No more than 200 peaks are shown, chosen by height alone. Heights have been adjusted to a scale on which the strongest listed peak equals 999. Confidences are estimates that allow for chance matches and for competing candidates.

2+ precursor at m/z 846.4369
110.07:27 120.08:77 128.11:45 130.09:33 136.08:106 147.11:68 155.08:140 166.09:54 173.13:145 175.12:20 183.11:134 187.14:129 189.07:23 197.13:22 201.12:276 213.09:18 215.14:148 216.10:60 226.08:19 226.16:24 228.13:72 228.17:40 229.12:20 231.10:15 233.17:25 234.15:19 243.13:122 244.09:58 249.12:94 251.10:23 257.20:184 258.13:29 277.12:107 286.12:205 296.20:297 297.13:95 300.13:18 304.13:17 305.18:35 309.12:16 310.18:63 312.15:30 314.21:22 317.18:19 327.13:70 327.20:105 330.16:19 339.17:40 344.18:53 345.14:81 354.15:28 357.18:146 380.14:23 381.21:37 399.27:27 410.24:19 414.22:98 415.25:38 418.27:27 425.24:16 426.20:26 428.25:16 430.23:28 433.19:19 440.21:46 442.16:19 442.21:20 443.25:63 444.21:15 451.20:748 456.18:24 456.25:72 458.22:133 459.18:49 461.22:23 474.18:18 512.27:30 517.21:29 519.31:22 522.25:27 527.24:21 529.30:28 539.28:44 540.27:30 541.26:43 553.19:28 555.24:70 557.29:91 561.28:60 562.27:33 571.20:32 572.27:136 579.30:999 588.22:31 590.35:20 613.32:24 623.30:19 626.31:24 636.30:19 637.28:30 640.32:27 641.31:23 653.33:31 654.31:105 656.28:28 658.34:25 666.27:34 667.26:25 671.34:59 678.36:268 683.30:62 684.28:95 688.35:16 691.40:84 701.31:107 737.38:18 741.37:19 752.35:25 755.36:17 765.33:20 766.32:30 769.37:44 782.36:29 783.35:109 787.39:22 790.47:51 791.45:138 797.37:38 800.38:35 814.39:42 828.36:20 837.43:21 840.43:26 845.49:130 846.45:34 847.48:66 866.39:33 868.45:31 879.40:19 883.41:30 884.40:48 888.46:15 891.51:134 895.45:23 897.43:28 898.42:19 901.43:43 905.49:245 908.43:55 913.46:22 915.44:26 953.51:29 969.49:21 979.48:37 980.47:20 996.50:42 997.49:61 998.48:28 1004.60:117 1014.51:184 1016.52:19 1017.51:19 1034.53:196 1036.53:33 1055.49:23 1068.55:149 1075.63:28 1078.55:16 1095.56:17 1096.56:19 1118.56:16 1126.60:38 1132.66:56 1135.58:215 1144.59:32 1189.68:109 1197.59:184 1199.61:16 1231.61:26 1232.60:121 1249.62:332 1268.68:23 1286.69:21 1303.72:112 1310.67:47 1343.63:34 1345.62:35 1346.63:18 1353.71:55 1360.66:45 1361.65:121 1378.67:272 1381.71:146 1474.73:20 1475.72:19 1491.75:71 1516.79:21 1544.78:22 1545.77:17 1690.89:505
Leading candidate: VTIENTENLVKPGMF
Estimated confidence: 0.99
PTMs: none
Chemical formula: C75H122N18O24S
Monoisotopic mass: 1690.8600 Da
Matched intensity: 58%
Bond coverage: 13 of 14
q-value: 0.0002
Stretches of unproven order: V1-T2
Ions assigned: 120.08 (F immonium); 155.08 (PG internal); 166.09 (y1); 173.13 (a2); 183.11 (b2-H2O); 187.14 (TI-CO internal); 189.07 (GM internal); 197.13 (TI-H2O internal); 201.12 (b2); 213.09 (TE-H2O internal); 215.14 (TI internal); 216.10 (NT internal); 226.08 (EN-H2O internal); 226.16 (KP internal); 228.13 (NL internal); 228.17 (VK internal); 231.10 (TE internal); 243.13 (IE internal); 244.09 (EN internal); 286.12 (PGM internal); 296.20 (b3-H2O); 297.13 (y2); 314.21 (b3); 327.13 (ENT-H2O internal); 327.20 (NLV internal); 339.17 (IEN-H2O internal); 344.18 (TIE internal); 345.14 (ENT internal); 354.15 (y3); 357.18 (IEN internal); 414.22 (KPGM internal); 415.25 (a4); 425.24 (b4-H2O); 433.19 (y4-H2O); 443.25 (b4); 451.20 (y4); 456.25 (ENLV internal); 458.22 (TIEN internal); 459.18 (NTEN internal); 474.18 (ENTE internal); 529.30 (a5); 539.28 (b5-H2O); 540.27 (b5-NH3); 557.29 (b5); 562.27 (y5-NH3); 579.30 (y5); 641.31 (b6-NH3); 658.34 (b6); 678.36 (y6); 769.37 (b7-H2O); 787.39 (b7); 791.45 (y7); 837.43 (p-H2O++); 883.41 (b8-H2O); 884.40 (b8-NH3); 888.46 (y8-NH3); 901.43 (b8); 905.49 (y8); 996.50 (b9-H2O); 997.49 (b9-NH3); 1014.51 (b9); 1016.52 (y9-H2O); 1017.51 (y9-NH3); 1034.53 (y9); 1095.56 (b10-H2O); 1096.56 (b10-H2O 13C); 1118.56 (y10-NH3); 1135.58 (y10); 1231.61 (y11-H2O); 1232.60 (y11-NH3); 1249.62 (y11); 1360.66 (y12-H2O); 1361.65 (y12-NH3); 1378.67 (y12); 1474.73 (y13-NH3); 1491.75 (y13)

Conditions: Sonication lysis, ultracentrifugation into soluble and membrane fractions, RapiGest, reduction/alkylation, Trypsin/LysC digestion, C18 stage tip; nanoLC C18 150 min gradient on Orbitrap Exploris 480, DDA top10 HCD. Digestion protease: trypsin. Data were collected on Orbitrap Exploris 480.